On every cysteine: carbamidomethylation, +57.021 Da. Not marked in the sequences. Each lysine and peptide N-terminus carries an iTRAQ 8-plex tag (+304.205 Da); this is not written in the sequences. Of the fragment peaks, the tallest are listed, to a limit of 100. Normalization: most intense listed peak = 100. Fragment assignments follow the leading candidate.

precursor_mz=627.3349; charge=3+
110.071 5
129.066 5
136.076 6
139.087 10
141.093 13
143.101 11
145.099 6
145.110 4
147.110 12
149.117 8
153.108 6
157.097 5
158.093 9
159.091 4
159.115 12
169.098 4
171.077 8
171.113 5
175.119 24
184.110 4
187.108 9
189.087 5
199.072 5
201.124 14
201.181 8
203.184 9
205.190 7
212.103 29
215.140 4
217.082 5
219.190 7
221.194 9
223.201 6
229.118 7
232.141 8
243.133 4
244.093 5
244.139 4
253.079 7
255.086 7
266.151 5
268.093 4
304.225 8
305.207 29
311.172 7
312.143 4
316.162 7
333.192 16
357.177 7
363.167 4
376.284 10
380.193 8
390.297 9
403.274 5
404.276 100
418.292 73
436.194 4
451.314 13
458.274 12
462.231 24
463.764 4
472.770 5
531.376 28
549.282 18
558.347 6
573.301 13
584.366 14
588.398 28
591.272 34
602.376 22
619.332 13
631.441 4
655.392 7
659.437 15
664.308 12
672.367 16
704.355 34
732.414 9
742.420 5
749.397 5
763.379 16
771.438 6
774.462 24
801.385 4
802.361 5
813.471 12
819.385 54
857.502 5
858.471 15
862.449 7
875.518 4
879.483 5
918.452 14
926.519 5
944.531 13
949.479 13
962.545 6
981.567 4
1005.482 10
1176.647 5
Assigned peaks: 158.093 is y1-17; 175.119 is y1; 232.141 is y2; 244.093 is internal-GAD; 316.162 is y3-17; 333.192 is y3; 357.177 is internal-LGAD; 390.297 is a1; 418.292 is b1; 462.231 is y4; 531.376 is b2; 588.398 is b3; 591.272 is y5; 631.441 is a4; 659.437 is b4; 704.355 is y6; 774.462 is b5; 801.385 is y7-18; 802.361 is y7-17; 819.385 is y7; 857.502 is b6-18; 875.518 is b6; 918.452 is y8; 944.531 is b7-18; 962.545 is b7; 1005.482 is y9; 1176.647 is b9
Best candidate: ILGADTSVDLEETGR
Match confidence: almost certain, 99%
Other contenders: none found
Elemental formula: C72[13C]7H134N21[15N]O30; Monoisotopic mass: 1878.9841 Da; Intensity explained: 40%; Backbone bonds with an ion: 14 of 14; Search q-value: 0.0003; Measured neutral mass: 1878.983 Da

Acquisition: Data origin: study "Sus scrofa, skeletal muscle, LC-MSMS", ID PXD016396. The sample analysed here came from Sus scrofa domesticus. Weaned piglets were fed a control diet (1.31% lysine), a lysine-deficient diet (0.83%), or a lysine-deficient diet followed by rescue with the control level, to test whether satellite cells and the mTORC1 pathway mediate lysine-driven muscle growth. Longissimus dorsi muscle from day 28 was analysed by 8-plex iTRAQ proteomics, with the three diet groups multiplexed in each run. The sample: run type: fraction series; strain: Duroc x Landrace x Large White crossbred; material: longissimus dorsi skeletal muscle; multiplexed diets: control (1.31% lysine), lysine deficiency (0.83% lysine), lysine rescue, pooled reference; fraction: 8. The digest was prepared with trypsin. Fragmentation was carried out by HCD, with Orbitrap Fusion as the instrument.